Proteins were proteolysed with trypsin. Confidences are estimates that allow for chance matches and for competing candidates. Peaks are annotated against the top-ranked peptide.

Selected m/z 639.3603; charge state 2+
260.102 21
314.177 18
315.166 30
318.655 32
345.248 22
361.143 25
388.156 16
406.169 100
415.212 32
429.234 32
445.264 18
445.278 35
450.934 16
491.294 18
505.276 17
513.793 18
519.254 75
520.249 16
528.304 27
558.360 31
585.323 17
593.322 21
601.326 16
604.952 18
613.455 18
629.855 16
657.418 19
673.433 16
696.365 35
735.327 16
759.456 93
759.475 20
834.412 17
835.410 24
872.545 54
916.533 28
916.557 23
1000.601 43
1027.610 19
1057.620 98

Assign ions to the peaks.
345.248 -> y3, 759.456 -> y7, 872.545 -> y8, 1000.601 -> y9, 1057.620 -> y10, 406.169 -> b3, 519.254 -> b4, 735.327 -> b6, 260.102 -> b2-H2O, 388.156 -> b3-H2O, 429.234 -> internal ISEV

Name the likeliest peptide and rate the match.
1. (+57.02)-YGQISEVVVVK: 90%

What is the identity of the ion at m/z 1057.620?
It is y10 at m/z 1057.620: the last 10 residues (GQISEVVVVK), charge 1+.

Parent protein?
Cold-inducible RNA-binding protein (CIRBP, Q14011), residues 29 to 39.

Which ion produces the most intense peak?
m/z 406.169 is due to b3, that is, the first 3 residues (YGQ), charge 1+.